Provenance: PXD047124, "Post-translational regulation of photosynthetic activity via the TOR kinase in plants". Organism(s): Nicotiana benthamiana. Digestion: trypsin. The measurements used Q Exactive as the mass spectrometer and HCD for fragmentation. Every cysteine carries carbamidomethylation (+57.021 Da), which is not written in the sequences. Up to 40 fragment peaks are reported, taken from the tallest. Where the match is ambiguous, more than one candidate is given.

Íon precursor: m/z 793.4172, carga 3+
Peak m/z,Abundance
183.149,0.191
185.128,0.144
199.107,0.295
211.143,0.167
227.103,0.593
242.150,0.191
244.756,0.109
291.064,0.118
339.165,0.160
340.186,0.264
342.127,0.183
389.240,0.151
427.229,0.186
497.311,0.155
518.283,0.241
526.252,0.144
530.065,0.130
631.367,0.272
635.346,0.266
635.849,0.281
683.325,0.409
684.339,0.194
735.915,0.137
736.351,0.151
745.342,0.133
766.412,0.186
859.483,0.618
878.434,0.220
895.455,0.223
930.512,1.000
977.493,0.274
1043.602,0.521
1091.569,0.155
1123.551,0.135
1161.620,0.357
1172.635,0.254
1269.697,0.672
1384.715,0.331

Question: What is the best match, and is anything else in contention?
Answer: QLNAPLEEVDPEIADIIELEK
Reliability: confident
Runners-up: none found

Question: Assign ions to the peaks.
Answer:
y3	389.24
y4	518.28
y5	631.37
y7	859.48
y8	930.51
y9	1043.60
y10	1172.64
y11	1269.70
y11 2+	635.35
y12	1384.72
b2	242.15
b4	427.23
b7	766.41
b8	895.46
b3-NH3	339.17
b8-NH3	878.43
b9-NH3	977.49
internal-PL-CO	183.15
internal-IA	185.13
internal-PE-CO	199.11
internal-PL	211.14
internal-PE	227.10
internal-PLE	340.19
internal-DPE	342.13
internal-PEIAD	526.25
internal-PLEEVD	683.33
y11 2+ isotope	635.85